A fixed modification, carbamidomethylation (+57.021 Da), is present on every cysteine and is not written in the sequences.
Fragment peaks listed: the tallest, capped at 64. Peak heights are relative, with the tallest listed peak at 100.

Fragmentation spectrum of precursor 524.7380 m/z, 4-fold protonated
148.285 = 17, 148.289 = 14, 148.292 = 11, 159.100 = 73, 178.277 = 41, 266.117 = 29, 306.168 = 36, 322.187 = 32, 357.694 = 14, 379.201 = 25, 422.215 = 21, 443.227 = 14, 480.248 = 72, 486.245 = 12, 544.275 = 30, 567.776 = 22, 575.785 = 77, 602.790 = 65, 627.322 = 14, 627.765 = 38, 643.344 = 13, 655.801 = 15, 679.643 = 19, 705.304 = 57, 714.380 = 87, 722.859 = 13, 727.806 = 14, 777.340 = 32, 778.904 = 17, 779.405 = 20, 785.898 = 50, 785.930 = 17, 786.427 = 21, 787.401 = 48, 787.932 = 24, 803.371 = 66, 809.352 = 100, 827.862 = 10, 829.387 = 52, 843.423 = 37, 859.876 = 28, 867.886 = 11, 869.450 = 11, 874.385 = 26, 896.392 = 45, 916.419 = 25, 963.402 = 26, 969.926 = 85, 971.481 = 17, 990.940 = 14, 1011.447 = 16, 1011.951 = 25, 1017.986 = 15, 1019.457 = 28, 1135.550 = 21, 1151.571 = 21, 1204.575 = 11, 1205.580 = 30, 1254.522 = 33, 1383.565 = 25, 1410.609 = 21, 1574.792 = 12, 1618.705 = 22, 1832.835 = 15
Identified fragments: y2 +FR at 322.19, z1 +R at 159.10, z2 +F at 306.17, z3 +H at 443.23, z4 +T at 544.28, z5 +V at 643.34, z6 +A at 714.38, z6^2 at 357.69, z7 +E at 843.42, z7^2 at 422.22, z8 +Q at 971.48, z8^2 at 486.25, z9^2 +Y at 567.78, z11^2 +DC at 705.30, z13^2 +AH at 809.35, z14^2 +T at 859.88, z15^2 +L at 916.42, c2 +TM(ox) at 266.12, c3 +L at 379.20, c4 +T at 480.25, c7 +AHD at 803.37, c8 +C at 963.40, c10 +YQ at 1254.52, c10^2 at 627.77, c11 +E at 1383.57, c12^2 +A at 727.81, c13^2 +V at 777.34, c14^2 +T at 827.86, c15^2 +H at 896.39, c16^2 +F at 969.93, z9+H at 1135.55, z11+H at 1410.61, z13+H at 1618.71, z15+H at 1832.84
Proposed peptide: TM(ox)LTAHDCYQEAVTHFR
Est. probability: 99%
PTMs: oxidation on M2
Calculated mass: 2094.9251 Da
Cleavages seen: 14 of 16
Protein match: Legumain (Lgmn, O89017)
Position in protein: 373-389
Taxon: Mus musculus
Precursor neutral mass: 2094.923 Da
Stretches of unproven order: T1-M2, A5-H6

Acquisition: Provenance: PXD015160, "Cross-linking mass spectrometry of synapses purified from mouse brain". Sample from Mus musculus. Sample conditions: material: hippocampal synaptosomes; treatment: DSSO cross-linking. Proteins were proteolysed with trypsin. Tandem mass spectra were obtained on LTQ Orbitrap by means of ETD fragmentation.